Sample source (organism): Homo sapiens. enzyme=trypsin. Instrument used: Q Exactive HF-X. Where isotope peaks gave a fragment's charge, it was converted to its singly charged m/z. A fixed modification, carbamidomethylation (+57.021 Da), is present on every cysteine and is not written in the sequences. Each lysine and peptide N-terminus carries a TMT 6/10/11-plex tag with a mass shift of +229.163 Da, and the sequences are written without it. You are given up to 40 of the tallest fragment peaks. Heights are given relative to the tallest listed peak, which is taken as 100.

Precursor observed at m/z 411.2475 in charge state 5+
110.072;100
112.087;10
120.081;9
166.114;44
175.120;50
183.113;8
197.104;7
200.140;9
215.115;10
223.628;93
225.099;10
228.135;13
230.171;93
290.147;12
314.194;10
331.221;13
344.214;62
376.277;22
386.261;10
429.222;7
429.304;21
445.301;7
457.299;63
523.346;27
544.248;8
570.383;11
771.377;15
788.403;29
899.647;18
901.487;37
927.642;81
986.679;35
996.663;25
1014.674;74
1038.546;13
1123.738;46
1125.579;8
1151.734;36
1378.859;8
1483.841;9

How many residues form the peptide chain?
Residues: 13.

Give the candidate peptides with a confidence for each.
NLLKSHLNLDDRR
How sure: firm, 99%

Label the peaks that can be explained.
[(110.072, "immonium H"), (112.087, "immonium R-NH3"), (166.114, "y(2)^2"), (175.120, "y(1)"), (197.104, "int(SH-CO)"), (200.140, "int(LN-CO)"), (215.115, "y(3)-NH3^2"), (223.628, "y(3)^2"), (225.099, "int(SH)"), (228.135, "int(LN)"), (230.171, "whole tag"), (314.194, "y(2)-NH3"), (331.221, "y(2)"), (344.214, "b(1)"), (429.222, "y(3)-NH3"), (429.304, "a(2)"), (445.301, "int(KS)"), (457.299, "b(2)"), (544.248, "y(4)-NH3"), (570.383, "b(3)"), (771.377, "y(6)-NH3"), (788.403, "y(6)"), (899.647, "a(4)"), (901.487, "y(7)"), (927.642, "b(4)"), (986.679, "a(5)"), (996.663, "b(5)-H2O"), (1014.674, "b(5)"), (1038.546, "y(8)"), (1123.738, "a(6)"), (1125.579, "y(9)"), (1151.734, "b(6)"), (1378.859, "b(8)")]

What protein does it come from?
Polynucleotide 5'-hydroxyl-kinase NOL9 (NOL9, Q5SY16), residues 197 to 209.

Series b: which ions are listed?
b1, b2, b3, b4, b5, b6 and b8.

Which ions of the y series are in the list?
y1, y2, y3, y6, y7, y8 and y9.

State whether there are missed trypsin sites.
The count is 2, after K4 and R12.